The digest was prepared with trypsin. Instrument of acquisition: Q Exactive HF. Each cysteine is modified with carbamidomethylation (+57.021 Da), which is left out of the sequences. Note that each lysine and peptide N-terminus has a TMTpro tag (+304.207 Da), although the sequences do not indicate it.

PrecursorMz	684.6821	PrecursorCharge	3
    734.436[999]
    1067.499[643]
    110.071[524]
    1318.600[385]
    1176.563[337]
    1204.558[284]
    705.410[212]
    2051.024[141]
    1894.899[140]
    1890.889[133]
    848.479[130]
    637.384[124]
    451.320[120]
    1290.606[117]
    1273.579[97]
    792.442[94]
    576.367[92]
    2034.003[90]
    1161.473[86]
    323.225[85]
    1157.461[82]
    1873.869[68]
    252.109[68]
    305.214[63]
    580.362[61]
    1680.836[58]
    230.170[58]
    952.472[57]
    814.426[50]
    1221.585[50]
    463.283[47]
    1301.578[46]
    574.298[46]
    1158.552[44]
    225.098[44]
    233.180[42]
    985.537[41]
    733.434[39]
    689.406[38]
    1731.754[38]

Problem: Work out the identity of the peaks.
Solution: 451.320 -> y1 +K | 580.362 -> y2 +E | 637.384 -> y3 +G | 734.436 -> y4 +P | 848.479 -> y5 +N | 985.537 -> y6 +H | 463.283 -> b2 +GT | 576.367 -> b3 +L | 705.410 -> b4 +E | 792.442 -> b5 +S | 952.472 -> b6 +C | 1067.499 -> b7 +D | 1204.558 -> b8 +H | 1318.600 -> b9 +N | 1301.578 -> b9-NH3 | 1176.563 -> a8 | 1290.606 -> a9 | 252.109 -> internal HN | 110.071 -> imm H | 305.214 -> whole tag

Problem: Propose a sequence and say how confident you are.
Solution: GTLESCDHNPGEK - confident, 99%

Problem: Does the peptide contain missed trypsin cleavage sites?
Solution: No, none.

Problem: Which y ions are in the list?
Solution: y1, y2, y3, y4, y5 and y6.

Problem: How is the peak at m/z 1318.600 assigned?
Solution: Ion: b9. m/z: 1318.600. Corresponds to the first 9 residues (GTLESCDHN), charge 1+.